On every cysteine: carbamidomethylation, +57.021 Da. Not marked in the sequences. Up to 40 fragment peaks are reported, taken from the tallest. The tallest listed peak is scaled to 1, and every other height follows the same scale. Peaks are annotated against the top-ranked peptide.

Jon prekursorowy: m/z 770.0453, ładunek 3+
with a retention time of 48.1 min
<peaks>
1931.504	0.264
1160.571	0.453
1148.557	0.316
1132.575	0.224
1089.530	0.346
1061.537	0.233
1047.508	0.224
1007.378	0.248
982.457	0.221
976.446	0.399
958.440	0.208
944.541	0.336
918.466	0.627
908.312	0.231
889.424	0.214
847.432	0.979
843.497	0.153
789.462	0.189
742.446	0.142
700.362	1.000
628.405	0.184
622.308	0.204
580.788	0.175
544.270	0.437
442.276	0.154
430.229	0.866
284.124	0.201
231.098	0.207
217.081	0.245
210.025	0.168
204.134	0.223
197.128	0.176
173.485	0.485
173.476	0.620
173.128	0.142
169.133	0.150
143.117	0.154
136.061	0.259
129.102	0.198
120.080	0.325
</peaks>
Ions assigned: y2 204.134, y4 430.229, y5 544.270, y7 700.362, y8 847.432, y9 918.466, y10 1047.508, y11 1148.557, b2 217.081, b9 976.446, b10 1089.530, b11 1160.571, b11 2+ 580.788, y1-H2O 129.102, b9-H2O 958.440, b12-H2O 2+ 622.308, a10 1061.537, a11 1132.575, int TE 231.098, int PEG 284.124, F immonium 120.080
Interpretation: SENPSRFASLATEAFGVNPEGK, firm
Chemical formula: C100H154N28O35
Monoisotopic mass: 2307.1131 Da
Precursor mass error: +0.4 ppm
Intensity explained: 64%
Backbone bonds with an ion: 11 of 21
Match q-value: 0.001
Protein's organism: Alicyclobacillus acidoterrestris
Neutral mass: 2307.114 Da
Order taken from the database: S1-E2, N3-S9, G16-V17, P19-E20, G21-K22

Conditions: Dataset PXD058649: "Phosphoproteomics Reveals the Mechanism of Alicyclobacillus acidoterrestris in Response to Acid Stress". The biological material was derived from Alicyclobacillus acidoterrestris. The study asks how the juice-spoilage bacterium Alicyclobacillus acidoterrestris responds to acid stress at the level of protein phosphorylation. Log-phase cells were moved into medium at pH 2.0, 2.5, 3.0 or 4.0 (control) for 20 or 60 minutes and analysed by quantitative phosphoproteomics. The sample: material: cells; medium: AAM medium. Digestion enzyme: trypsin. Spectra from Q Exactive HF, fragmentation method HCD.